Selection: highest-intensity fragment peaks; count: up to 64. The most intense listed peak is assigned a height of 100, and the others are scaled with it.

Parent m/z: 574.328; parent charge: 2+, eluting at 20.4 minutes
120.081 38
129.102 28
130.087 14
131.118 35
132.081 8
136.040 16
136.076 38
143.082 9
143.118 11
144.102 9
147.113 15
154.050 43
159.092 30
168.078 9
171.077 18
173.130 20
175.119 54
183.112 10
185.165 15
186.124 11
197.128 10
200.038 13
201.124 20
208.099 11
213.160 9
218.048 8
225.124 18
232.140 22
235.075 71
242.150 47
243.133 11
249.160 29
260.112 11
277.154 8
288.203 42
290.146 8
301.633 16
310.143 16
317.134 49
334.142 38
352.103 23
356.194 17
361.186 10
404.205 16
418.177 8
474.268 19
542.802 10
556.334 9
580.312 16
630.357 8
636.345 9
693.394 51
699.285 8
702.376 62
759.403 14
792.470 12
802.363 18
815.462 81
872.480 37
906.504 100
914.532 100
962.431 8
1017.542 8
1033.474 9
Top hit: LQNVLYEIR
Conf.: 99%
Molecular formula: C52H86N14O15
Theoretical neutral mass: 1146.6397 Da
Bonds covered: 6 of 8
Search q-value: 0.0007
Assignments: 175.119 [y1], 288.203 [y2], 580.312 [y4], 693.394 [y5], 792.470 [y6], 906.504 [y7], 242.150 [b2], 356.194 [b3], 1017.542 [y8-17], 225.124 [b2-17], 136.076 [Y immonium]
Likely interfering peptide: SM(+15.99)VLEVLEGR (2+, m/z 574.80): 232.140 [y2], 235.075 [b2], 334.142 [b3], 361.186 [y3], 474.268 [y4], 702.376 [y6], 815.462 [y7], 914.532 [y8]

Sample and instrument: The protein sample was treated with trypsin for digestion. Fragment spectra were generated by HCD and measured on Q Exactive HF.